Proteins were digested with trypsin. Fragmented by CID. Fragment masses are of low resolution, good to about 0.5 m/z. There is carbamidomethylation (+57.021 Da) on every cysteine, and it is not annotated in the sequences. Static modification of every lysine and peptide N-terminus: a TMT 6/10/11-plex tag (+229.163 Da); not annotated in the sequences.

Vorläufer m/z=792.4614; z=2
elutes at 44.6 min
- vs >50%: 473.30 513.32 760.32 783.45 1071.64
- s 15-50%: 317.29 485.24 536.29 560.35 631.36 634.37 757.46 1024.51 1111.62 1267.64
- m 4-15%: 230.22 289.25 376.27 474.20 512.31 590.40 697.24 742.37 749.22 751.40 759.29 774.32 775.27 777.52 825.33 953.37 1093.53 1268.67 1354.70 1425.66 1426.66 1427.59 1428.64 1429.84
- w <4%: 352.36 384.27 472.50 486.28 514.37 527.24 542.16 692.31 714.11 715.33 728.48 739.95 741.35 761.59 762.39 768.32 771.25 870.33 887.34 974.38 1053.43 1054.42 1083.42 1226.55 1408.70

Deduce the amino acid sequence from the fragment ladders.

The precursor at m/z 792.4614 with charge 2+ has a neutral mass of 1582.908 Da.

y series, C-terminal end first, starting from the mass of water plus a proton (19.018):
y1 376.27: +357.25 = K(+229.16)
y2 473.30: +97.03 = P
y3 560.35: +87.05 = S
y4 631.36: +71.01 = A
y5 759.29: +127.93 = Q
y7 974.38: +215.09 = maybe N + T, or Q + S; order not shown
y8 1071.64: +97.26 = P
y10 1267.64: +196.00 = maybe P + V; order not shown
Subtract the last y ion from the whole peptide (MH+): 316.28 = S with the terminal +229.16

b series, read from the N-terminus, starting from a proton (1.007):
b1 317.29: +316.28 = S with the terminal +229.16
b3 513.32: +196.03 = maybe P + V; order not shown
b 825.33: +312.01 = maybe R + R
b 953.37: +128.04 = Q
b 1024.51: +71.14 = A
b 1111.62: +87.11 = S
From: last b ion; to: whole peptide (MH+ - H2O); difference: 454.28 = maybe K(+229.16) + P; order not shown

Partial sequence: S<gap 196.03>P<gap 215.09>QASPK.

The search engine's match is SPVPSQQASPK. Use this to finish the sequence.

- PV: calculated 196.121, observed 196.03
- SQ: calculated 215.091, observed 215.09
Total: 1582.908 Da calculated, 1582.908 Da from the precursor.

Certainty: 0.99
Peak annotations: a1 at 289.25 | b1 at 317.29 | y1 at 376.27 | y2 at 473.30 | y2 isotope at 474.20 | a3 at 485.24 | b3 at 513.32 | b3 isotope at 514.37 | y8-H2O²⁺ at 527.24 | y8²⁺ at 536.29 | y3 at 560.35 | y4 at 631.36 | y10²⁺ at 634.37 | y5-H2O at 741.35 | y5-NH3 at 742.37 | y5 at 759.29 | precursor-H2O²⁺ at 783.45 | b6 at 825.33 | b7 at 953.37 | y7 at 974.38 | b8 at 1024.51 | y8 at 1071.64 | b9-H2O at 1093.53 | b9 at 1111.62 | y10 at 1267.64 | y10 isotope at 1268.67